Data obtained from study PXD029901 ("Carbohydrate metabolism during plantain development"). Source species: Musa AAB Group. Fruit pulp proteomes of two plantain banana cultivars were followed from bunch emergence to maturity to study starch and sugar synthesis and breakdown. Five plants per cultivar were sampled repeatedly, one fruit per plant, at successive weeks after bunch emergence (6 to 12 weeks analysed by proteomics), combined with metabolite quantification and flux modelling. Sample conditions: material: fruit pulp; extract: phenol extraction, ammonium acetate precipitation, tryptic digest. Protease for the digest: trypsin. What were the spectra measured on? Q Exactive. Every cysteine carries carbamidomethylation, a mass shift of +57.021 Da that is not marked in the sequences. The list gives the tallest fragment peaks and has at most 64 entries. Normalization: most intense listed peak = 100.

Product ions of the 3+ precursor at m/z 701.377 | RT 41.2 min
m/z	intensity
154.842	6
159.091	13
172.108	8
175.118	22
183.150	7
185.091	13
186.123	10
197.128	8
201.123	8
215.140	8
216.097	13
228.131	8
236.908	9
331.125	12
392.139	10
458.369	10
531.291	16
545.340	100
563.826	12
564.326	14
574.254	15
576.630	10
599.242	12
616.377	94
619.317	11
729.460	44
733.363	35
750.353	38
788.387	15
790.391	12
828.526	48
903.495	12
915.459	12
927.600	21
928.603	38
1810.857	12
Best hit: SQDAAAGDGTTTVVVLAGSLLR
Probability: 90%
Modified residues: none; Chemical formula: C88H152N26O33; Residues whose order the peaks leave open: S1-Q2, A4-V13, G18-L21
Assignments: {"y(1)": 175.118, "TV internal": 201.123, "b(2)": 216.097, "b(3)": 331.125, "y(5)": 545.340, "y(6)": 616.377, "y(7)": 729.460, "y(8)": 828.526, "y(9)": 927.600}